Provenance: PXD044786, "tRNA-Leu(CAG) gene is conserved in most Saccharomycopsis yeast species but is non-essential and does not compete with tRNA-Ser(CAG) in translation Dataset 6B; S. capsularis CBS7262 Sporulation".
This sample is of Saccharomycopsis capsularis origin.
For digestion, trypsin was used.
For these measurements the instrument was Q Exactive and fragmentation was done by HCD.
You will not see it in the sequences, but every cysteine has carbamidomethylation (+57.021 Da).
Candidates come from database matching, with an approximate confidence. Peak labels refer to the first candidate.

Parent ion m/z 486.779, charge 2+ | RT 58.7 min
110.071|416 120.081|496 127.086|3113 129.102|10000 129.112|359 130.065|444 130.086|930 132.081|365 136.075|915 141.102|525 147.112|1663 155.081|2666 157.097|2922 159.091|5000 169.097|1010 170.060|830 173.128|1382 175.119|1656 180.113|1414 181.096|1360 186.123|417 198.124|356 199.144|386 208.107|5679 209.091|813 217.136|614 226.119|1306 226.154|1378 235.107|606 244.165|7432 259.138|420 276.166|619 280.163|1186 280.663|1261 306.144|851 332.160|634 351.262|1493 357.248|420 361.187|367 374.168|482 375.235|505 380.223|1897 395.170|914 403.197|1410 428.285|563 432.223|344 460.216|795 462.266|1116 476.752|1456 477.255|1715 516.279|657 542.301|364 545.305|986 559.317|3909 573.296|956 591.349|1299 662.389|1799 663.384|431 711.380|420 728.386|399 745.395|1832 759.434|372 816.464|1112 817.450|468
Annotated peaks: y1 +K 147.112 | y2 +P 244.165 | y3 +I 357.248 | y4 +A 428.285 | y5 +Y 591.349 | y6 +A 662.389 | y7 +P 759.434 | y7^2 380.223 | y8 +G 816.464 | b2 +GV 157.097 | y1-17 130.086 | y2-18 226.154 | b8-18 711.380 | a2 129.102 | a3 186.123 | int GPA 226.119 | int AYA 306.144 | int PAY 332.160 | int PAYA 403.197 | int PAYAI 516.279 | immonium Y 136.075
Leading candidate: GVGPAYAIPK
Confidence: very strong, 99%
PTMs: none; Elemental formula: C46H73N11O12; Calculated mass: 971.5440 Da; Bond coverage: 8 of 9; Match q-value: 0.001; Source protein: acetyl-CoA C-acyltransferase (DASC09_025160, A0AAV5QKT3); Measured neutral mass: 971.543 Da; Peptide ends: one end was not made by the enzyme